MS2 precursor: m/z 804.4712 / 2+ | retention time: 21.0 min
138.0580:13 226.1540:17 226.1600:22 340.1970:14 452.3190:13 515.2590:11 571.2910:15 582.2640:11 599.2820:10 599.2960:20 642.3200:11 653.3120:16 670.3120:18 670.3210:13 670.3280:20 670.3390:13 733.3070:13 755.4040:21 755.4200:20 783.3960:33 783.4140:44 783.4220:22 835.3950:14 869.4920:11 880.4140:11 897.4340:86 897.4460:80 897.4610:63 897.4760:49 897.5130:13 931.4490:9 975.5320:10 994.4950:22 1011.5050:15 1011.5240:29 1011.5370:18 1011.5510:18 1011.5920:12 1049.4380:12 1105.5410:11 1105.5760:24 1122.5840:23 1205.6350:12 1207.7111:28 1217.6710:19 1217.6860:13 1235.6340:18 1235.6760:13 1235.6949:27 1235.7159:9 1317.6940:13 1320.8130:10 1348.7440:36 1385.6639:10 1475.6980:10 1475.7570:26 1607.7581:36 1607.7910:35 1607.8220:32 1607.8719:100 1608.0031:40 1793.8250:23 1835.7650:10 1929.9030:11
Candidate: REANQAINPKLLQL, probability 0.99
Elemental formula: C70H122N22O21 | Calculated monoisotopic mass: 1606.9155 Da | Precursor error: +7.7 ppm | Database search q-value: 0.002 | Protein: Probable ATP-dependent RNA helicase DDX5 (DDX5, P17844) | Protein positions: 461-474 | Neutral mass: 1606.928 Da | Residues whose order the peaks leave open: R1-Q5, Q13-L14
Peak assignments:
| m/z | ion |
|---|---|
| 599.2960 | b5 |
| 670.3280 | b6 |
| 783.4140 | b7 |
| 897.4610 | b8 |
| 994.4950 | b9 |
| 1122.5840 | b10 |
| 1235.6949 | b11 |
| 1348.7440 | b12 |
| 582.2640 | b5-NH3 |
| 653.3120 | b6-NH3 |
| 880.4140 | b8-NH3 |
| 1105.5760 | b10-NH3 |
| 1217.6710 | b11-H2O |
| 755.4200 | a7 |
| 340.1970 | internal-NPK |

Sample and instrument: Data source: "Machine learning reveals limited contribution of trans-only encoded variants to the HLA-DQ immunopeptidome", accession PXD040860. Source organism: Homo sapiens. The sample: run type: fraction series; strain: IHW09084; material: HLA-homozygous B lymphoblastoid cells; medium: RPMI with 15% fetal bovine serum and sodium pyruvate; extract: HLA-DQ-bound peptides (SPVL3 antibody affinity eluate); fraction: RP-HPLC fraction 22. The peptides under study were measured in the absence of a protease digestion step. What were the spectra measured on? TripleTOF 5600.